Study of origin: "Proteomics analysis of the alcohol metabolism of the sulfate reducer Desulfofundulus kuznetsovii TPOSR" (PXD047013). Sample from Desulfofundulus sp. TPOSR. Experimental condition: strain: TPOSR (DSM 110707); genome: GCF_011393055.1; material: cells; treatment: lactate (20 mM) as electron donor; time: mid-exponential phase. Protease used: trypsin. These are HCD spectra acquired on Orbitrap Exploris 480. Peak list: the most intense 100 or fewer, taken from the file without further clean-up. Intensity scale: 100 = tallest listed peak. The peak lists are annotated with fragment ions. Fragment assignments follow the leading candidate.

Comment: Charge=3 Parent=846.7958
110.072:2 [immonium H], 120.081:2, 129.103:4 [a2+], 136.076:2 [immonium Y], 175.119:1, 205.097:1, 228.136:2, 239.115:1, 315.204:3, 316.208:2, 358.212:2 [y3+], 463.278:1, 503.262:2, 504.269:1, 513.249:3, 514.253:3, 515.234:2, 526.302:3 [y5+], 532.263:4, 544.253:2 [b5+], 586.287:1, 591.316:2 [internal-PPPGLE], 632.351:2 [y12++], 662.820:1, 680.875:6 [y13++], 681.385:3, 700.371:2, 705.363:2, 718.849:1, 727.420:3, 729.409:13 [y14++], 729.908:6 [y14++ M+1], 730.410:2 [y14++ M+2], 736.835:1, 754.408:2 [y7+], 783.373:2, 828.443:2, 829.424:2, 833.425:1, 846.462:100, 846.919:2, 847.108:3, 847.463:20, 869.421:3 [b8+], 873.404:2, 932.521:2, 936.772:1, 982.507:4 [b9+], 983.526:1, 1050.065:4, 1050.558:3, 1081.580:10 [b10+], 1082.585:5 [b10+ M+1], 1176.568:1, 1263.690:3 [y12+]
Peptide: VGYSHPVEIVPPPGLEIEVPAPNK
P(correct): 0.90
PTMs: none
Error: +5.0 ppm
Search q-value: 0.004
Protein match: Large ribosomal subunit protein uL6 (rplF, A0A1M6G997)
Location: 108-131
Termini: one end was not made by the enzyme